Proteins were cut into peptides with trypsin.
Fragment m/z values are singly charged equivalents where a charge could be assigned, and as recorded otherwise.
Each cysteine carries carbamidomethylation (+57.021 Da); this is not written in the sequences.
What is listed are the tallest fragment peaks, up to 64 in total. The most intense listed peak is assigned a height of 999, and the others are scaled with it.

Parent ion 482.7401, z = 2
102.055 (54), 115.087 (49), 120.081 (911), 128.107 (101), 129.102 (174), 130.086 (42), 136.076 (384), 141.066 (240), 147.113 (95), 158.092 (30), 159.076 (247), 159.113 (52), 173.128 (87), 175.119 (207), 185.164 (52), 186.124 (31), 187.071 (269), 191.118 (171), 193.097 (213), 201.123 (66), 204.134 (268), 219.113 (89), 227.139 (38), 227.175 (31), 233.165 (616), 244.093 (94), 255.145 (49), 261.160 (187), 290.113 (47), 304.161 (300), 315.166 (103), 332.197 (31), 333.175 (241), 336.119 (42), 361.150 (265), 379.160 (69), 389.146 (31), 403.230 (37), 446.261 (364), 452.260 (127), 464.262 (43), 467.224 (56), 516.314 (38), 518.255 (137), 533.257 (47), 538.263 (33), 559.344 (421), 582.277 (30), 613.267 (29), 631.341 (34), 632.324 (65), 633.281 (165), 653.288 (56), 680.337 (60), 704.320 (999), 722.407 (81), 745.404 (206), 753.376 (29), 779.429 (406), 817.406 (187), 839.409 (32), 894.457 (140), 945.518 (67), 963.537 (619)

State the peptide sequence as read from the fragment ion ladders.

Precursor record: m/z 482.7401 | charge 2+ | neutral mass 963.466 Da.

Start at 19.018 (water plus a proton) and follow the y series from the C-terminus:
y1 175.119: +156.101 = R
y2 304.161: +129.042 = E
y4 518.255: +214.094 = a gap, perhaps D + V
y5 633.281: +115.026 = D
y6 704.320: +71.039 = A
y7 817.406: +113.086 = L/I
Delta mass, final y ion to intact peptide (MH+): 147.07 = F

b ions read from the N-terminal end; the starting point is a proton (1.007):
b2 261.160: +260.153 = a gap, perhaps F + L/I
b3 332.197: +71.037 = A

The steps fix FLAD<gap 214.094>ER, where a mass stands for residues that they leave open. Read L as L or I.

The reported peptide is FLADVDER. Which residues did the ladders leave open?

The gap of 214.094 is VD, calculated 214.095.
Total: 963.466 Da calculated, 963.466 Da from the precursor.

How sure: 99%
Annotated peaks: y1 (175.119), y2 (304.161), y4 (518.255), y5 (633.281), y6 (704.320), y7 (817.406), b2 (261.160), b3 (332.197), y1-NH3 (158.092), a2 (233.165), imm E (102.055), imm F (120.081)